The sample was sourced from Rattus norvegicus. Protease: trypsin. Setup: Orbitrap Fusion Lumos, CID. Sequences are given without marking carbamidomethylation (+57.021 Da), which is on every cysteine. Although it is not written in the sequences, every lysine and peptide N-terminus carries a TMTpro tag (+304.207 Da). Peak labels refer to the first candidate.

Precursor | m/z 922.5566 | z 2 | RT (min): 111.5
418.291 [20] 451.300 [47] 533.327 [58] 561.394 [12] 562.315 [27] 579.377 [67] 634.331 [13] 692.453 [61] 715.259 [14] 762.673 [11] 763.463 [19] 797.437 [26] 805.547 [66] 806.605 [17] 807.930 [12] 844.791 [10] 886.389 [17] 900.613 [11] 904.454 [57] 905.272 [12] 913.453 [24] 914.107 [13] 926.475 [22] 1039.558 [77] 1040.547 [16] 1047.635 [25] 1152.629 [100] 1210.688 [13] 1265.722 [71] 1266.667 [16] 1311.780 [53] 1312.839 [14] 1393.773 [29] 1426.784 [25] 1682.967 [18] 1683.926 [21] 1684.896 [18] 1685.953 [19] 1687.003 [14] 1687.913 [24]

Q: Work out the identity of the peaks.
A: b1 = 418.291, y5-NH3^2+ = 451.300, b2 = 533.327, y2 = 579.377, y3 = 692.453, b4 = 797.437, y4 = 805.547, b5 = 926.475, b6 = 1039.558, b6 M+1 = 1040.547, y6 = 1047.635, b7 = 1152.629, y7 = 1210.688, b8 = 1265.722, y8 = 1311.780, b9 = 1393.773, y9 = 1426.784

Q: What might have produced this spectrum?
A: LDTYEILIQK
Reliability: confident